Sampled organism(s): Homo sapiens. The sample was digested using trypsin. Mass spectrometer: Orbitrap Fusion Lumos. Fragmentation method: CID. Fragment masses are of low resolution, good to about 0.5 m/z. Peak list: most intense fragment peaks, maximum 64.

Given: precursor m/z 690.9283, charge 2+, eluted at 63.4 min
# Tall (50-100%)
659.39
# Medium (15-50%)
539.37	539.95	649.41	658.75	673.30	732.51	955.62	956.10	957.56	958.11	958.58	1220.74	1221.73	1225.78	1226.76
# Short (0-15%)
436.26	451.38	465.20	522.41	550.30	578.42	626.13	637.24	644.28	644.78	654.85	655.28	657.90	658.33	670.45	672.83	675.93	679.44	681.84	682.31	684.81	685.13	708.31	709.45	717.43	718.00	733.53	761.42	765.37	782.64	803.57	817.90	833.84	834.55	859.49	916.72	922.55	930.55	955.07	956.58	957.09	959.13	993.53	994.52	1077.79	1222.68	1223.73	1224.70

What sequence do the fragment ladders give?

The precursor sits at m/z 690.9283 with charge 2+, so the neutral mass is 1379.842 Da.

y series (read from the C-terminus; start 19.018, water plus a proton):
y1 451.38: +432.36 = K(+304.21)
y ion 732.51: +281.13 = a gap (residues unknown)
y ion 803.57: +71.06 = A
Gap from the last y ion to MH+: 577.28 = a gap consistent with C(+57.02) + L/I, or S + W, after taking off the terminal +304.21

b series, read from the N-terminus, beginning at a proton (1.007):
b1 436.26: +435.25 = M with the terminal +304.21
b3 578.42: +142.16 = possibly A + A
b4 649.41: +70.99 = A
b ion 930.55: +281.14 = a gap (residues unknown)
Last b -> MH+ - H2O (whole peptide): 432.29 = K(+304.21)

These singly charged ions give only part of the sequence: (tmtpro)-M[142.16]A[281.14]K(tmtpro).

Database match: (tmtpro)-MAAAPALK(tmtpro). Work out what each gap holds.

142.16 = AA (calculated 142.074)
281.14 = PAL (calculated 281.174)
Whole peptide: calculated 1379.846 Da, measured 1379.842.

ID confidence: 90%
Annotated peaks: 436.26 is b1; 451.38 is y1; 550.30 is a3; 578.42 is b3; 649.41 is b4; 681.84 is p-H2O++; 732.51 is y4; 733.53 is y4 iso1; 803.57 is y5; 930.55 is b7